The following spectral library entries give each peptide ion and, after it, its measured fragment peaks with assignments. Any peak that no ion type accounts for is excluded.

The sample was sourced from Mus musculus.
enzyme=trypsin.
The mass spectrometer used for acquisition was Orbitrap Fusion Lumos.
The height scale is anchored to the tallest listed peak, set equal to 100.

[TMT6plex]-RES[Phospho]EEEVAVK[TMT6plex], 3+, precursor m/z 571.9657
> 230.170,6% "whole tag"
> 258.160,4% "b2²⁺"
> 292.671,15% "b3-H3PO4²⁺"
> 341.659,3% "b3²⁺"
> 357.192,16% "b4-H3PO4²⁺"
> 376.275,24% "y1"
> 421.713,11% "b5-H3PO4²⁺"
> 470.702,15% "b5²⁺"
> 475.344,24% "y2"
> 486.235,22% "b6-H3PO4²⁺"
> 535.223,28% "b6²⁺"
> 535.769,10% "b7-H3PO4²⁺"
> 539.306,100% "parent-H3PO4³⁺"
> 546.380,38% "y3"
> 565.962,7% "parent-H2O³⁺"
> 584.757,10% "b7²⁺"
> 620.276,7% "b8²⁺"
> 645.449,18% "y4"
> 774.491,9% "y5"
> 903.533,4% "y6"
> 971.462,5% "b6-H3PO4"
> 1032.575,3% "y7"
Chance of being right: 0.99

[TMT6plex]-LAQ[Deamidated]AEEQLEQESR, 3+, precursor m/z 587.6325
> 101.071,6% "imm. Q"
> 102.055,21% "imm. E"
> 175.119,13% "y1"
> 230.170,100% "whole tag"
> 262.151,14% "y2"
> 343.254,10% "b1"
> 414.291,13% "b2"
> 519.252,18% "y4"
> 543.334,35% "b3"
> 614.371,33% "b4"
> 630.285,8% "y5-H2O"
> 648.295,35% "y5"
> 743.414,45% "b5"
> 761.379,31% "y6"
> 872.457,16% "b6"
> 889.437,11% "y7"
> 1000.514,13% "b7"
Chance of being right: 0.99